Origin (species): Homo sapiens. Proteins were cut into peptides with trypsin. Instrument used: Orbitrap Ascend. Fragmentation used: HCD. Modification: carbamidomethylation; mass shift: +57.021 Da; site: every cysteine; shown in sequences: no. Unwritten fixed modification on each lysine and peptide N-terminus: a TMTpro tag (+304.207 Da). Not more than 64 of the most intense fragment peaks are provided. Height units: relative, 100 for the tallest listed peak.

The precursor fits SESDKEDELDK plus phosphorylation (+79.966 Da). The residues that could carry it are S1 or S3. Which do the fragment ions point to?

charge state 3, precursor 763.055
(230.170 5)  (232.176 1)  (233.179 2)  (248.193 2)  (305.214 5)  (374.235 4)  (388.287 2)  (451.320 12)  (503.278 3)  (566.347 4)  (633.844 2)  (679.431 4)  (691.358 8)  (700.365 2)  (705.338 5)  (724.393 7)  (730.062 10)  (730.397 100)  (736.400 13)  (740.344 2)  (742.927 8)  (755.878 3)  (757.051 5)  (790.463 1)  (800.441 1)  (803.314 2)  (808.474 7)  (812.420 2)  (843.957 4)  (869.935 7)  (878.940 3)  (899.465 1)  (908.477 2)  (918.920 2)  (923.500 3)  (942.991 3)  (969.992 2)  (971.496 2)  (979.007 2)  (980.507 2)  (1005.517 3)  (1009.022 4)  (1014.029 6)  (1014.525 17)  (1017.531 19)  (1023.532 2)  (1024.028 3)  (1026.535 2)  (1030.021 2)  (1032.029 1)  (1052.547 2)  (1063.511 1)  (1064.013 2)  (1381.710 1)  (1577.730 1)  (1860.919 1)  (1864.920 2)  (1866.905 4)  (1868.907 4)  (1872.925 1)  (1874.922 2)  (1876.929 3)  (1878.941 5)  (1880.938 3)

The site that agrees with y9^2 at 843.957 and y10^2 at 908.477 is S1 and not S3. The modification is assigned to S1: S[+79.9663]ESDKEDELDK.

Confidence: secure
Marked peaks: 451.32 is y1 | 566.35 is y2 | 679.43 is y3 | 808.47 is y4 | 923.50 is y5 | 1052.55 is y6 | 742.93 is y7^2 | 800.44 is y8^2 | 843.96 is y9^2 | 908.48 is y10^2 | 803.31 is b4 | 740.34 is b7^2 | 918.92 is b10^2 | 790.46 is y4-18 | 899.47 is y10-18^2 | 503.28 is b2-98 | 705.34 is b4-98 | 633.84 is b6-98^2 | 1381.71 is b7-98 | 691.36 is b7-98^2 | 755.88 is b8-98^2 | 812.42 is b9-98^2 | 869.94 is b10-98^2 | 730.40 is precursor-98^3 | 757.05 is precursor-18^3 | 305.21 is cleaved tag